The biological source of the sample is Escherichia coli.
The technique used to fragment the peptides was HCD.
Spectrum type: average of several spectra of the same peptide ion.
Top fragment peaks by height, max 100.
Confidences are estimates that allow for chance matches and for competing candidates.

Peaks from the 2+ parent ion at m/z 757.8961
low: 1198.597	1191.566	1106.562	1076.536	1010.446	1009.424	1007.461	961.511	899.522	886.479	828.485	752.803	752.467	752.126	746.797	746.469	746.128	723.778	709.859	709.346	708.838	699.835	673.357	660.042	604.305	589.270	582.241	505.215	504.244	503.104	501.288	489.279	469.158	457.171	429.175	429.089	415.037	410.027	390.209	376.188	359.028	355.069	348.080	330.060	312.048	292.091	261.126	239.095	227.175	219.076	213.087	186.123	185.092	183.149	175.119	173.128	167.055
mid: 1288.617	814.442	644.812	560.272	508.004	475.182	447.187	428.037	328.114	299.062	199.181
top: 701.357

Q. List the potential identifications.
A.
1. LLPDDFIPDVNTR (near certain)

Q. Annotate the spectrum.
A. 175.119 y1 | 390.209 y3 | 489.279 y4 | 604.305 y5 | 961.511 y8 | 1076.536 y9 | 1191.566 y10 | 1288.617 y11 | 644.812 y11++ | 227.175 b2 | 701.357 b6 | 814.442 b7 | 199.181 a2 | 673.357 a6 | 185.092 int. PD-CO | 213.087 int. PD | 328.114 int. PDD | 376.188 int. DFI | 475.182 int. PDDF

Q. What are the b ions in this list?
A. b2, b6 and b7.

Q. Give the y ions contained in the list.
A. y1, y3, y4, y5, y8, y9, y10 and y11.

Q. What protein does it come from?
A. Transcription-repair-coupling factor (mfd, P30958), residues 1011 to 1023.